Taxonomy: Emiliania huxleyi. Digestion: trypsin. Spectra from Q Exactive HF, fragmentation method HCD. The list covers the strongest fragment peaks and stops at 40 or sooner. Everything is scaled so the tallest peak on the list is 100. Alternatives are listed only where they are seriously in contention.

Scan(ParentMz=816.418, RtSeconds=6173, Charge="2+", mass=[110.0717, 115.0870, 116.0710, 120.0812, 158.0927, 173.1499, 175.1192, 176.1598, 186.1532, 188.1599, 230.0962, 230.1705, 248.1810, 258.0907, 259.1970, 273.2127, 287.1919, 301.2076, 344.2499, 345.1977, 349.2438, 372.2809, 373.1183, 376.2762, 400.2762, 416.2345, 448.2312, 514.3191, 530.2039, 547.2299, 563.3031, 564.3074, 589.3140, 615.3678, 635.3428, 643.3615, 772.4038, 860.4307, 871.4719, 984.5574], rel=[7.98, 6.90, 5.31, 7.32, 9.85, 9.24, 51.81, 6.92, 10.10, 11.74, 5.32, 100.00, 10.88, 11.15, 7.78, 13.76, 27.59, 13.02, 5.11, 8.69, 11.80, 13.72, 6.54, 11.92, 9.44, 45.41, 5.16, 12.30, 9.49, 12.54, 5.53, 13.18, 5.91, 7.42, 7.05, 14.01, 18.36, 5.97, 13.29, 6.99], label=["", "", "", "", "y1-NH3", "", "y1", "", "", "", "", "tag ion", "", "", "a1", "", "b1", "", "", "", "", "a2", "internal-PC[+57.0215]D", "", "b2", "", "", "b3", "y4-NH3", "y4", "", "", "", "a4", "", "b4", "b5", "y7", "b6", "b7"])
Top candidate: [+229.1629]-GLNEEVLTPC[+57.0215]DR 99%
Chemical formula: C65[13C]4H115N18[15N]O24S | Bond coverage: 9 of 11 | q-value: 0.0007 | Precursor neutral mass: 1630.821 Da